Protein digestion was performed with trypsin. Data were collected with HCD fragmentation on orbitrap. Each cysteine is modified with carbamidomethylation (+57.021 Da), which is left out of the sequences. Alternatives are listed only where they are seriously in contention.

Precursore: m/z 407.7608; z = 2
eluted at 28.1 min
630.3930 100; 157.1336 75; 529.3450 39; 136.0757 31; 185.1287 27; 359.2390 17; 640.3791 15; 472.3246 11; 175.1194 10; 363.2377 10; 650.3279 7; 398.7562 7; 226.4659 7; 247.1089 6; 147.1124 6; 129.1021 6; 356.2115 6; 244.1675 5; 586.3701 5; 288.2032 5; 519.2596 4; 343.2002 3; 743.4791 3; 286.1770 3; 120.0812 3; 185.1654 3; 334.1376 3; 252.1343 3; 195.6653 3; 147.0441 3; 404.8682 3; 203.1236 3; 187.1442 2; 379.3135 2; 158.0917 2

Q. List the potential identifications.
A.
1. ALTGLAIR 99%

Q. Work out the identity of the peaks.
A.
630.3930 y6
157.1336 a2
529.3450 y5
185.1287 b2
359.2390 y3
472.3246 y4
175.1194 y1
363.2377 y7-H2O^2
398.7562 prec-H2O^2
288.2032 y2
343.2002 b4
743.4791 y7
286.1770 b3
158.0917 y1-NH3